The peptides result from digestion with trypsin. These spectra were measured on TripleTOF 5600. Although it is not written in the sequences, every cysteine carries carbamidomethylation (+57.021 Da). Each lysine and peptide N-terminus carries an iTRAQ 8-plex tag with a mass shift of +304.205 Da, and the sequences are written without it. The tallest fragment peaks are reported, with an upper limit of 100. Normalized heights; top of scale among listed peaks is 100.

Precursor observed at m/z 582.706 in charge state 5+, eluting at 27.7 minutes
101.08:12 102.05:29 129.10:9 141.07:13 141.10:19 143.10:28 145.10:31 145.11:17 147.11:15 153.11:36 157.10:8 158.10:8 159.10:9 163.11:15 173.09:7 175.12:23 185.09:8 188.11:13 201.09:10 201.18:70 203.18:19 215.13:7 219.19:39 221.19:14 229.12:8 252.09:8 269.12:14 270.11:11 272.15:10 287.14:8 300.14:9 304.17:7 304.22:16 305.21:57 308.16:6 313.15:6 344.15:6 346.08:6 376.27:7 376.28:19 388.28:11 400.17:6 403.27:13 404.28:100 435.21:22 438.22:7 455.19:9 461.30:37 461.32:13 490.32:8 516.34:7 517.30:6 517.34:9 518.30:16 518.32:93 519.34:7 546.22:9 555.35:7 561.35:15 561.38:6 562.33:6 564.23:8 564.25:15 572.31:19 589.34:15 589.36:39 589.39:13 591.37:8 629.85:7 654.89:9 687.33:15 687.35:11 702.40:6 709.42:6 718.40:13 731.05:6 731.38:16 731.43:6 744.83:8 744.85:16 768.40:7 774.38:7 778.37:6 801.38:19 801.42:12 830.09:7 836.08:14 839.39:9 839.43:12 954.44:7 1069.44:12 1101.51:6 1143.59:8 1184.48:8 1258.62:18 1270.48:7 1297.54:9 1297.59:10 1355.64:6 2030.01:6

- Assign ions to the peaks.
  102.05 is imm. E | 158.10 is y1-NH3 | 175.12 is y1 | 305.21 is whole tag | 376.28 is a1 | 404.28 is b1 | 435.21 is y3 | 461.30 is b2 | 490.32 is a3 | 518.32 is b3 | 546.22 is y4-H2O | 564.25 is y4 | 572.31 is y6(2+) | 589.36 is b4 | 591.37 is internal GTK | 654.89 is b8(2+) | 687.33 is y8(2+) | 718.40 is b5 | 731.38 is y13(3+) | 744.85 is y9(2+) | 774.38 is y14(3+) | 801.38 is y10(2+) | 836.08 is y17(3+) | 1143.59 is y6 | 1258.62 is y7 | 1355.64 is y8-H2O

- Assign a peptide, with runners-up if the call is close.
  VGGAEGTKLDDDFKEMER (high)

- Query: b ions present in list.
  b1, b2, b3, b4, b5 and b8.

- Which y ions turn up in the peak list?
  y1, y3, y4, y6, y7, y8, y9, y10, y13, y14 and y17.